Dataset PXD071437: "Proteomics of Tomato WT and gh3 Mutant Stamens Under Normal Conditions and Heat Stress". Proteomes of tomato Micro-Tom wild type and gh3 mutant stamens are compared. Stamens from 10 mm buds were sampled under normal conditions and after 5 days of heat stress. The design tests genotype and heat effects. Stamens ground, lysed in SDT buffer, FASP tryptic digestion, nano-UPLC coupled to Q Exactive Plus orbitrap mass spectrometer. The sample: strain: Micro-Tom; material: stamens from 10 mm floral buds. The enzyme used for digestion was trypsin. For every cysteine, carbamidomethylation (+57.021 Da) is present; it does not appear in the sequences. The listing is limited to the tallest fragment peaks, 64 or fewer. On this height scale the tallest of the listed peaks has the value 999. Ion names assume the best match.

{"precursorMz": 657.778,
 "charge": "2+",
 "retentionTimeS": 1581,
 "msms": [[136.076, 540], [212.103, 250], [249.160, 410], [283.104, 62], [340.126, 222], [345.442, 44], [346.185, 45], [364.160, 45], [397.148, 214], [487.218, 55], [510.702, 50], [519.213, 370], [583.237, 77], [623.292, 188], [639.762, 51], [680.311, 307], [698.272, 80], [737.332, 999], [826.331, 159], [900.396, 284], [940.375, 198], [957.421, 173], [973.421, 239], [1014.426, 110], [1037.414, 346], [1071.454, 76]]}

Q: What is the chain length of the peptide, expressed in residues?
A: 16 residues.

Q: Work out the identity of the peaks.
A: y4 at 346.185, y7 at 623.292, y8 at 680.311, y9 at 737.332, y10 at 900.396, y11 at 957.421, y12 at 1014.426, y13 at 1071.454, y11-NH3 at 940.375, b4-H2O at 283.104, b5-H2O at 340.126, b6-H2O at 397.148, Imm-Y at 136.076

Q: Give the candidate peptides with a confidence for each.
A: EGGGGGYGGGGYGGGR [high]

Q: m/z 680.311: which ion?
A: Peak at m/z 680.311, assigned y8: the last 8 residues (GGGYGGGR), charge 1+.

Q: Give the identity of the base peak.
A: It is y9 at m/z 737.332: the last 9 residues (GGGGYGGGR), charge 1+.

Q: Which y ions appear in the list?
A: y4, y7, y8, y9, y10, y11, y12 and y13.

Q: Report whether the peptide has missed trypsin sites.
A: Missed sites: 0.